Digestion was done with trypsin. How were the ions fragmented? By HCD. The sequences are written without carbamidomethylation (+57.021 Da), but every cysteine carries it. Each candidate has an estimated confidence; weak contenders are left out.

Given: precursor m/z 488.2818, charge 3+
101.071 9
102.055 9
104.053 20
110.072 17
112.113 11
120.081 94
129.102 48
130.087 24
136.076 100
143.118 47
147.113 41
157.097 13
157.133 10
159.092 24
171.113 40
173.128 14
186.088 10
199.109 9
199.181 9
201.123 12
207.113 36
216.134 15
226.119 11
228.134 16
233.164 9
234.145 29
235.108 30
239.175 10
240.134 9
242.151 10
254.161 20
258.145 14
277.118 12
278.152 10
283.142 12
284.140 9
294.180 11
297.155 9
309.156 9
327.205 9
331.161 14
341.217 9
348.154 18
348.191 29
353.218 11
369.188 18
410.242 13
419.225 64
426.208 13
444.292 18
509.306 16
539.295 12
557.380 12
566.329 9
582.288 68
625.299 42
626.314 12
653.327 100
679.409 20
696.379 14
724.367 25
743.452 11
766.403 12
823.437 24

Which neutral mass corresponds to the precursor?
A neutral mass of 1461.824 Da follows from (m/z − 1.00728) × 3.

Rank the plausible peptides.
1. VGSILGLGLAYANSK: 0.99

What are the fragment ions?
| m/z | ion |
|---|---|
| 129.10 | a2 |
| 130.09 | y1-NH3 |
| 136.08 | Y immonium |
| 143.12 | int. LG-CO |
| 147.11 | y1 |
| 157.10 | b2 |
| 171.11 | int. LG |
| 173.13 | int. SI-CO |
| 186.09 | int. AN |
| 201.12 | int. SI |
| 207.11 | int. AY-CO |
| 216.13 | a3 |
| 226.12 | b3-H2O |
| 228.13 | int. GLG |
| 234.15 | y2 |
| 235.11 | int. AY |
| 240.13 | int. GSI-H2O |
| 242.15 | int. GLA |
| 258.15 | int. GSI |
| 331.16 | y3-NH3 |
| 341.22 | int. LGLG |
| 348.19 | y3 |
| 419.23 | y4 |
| 509.31 | b6-H2O |
| 582.29 | y5 |
| 653.33 | y6 |
| 679.41 | b8-H2O |
| 766.40 | y7 |
| 823.44 | y8 |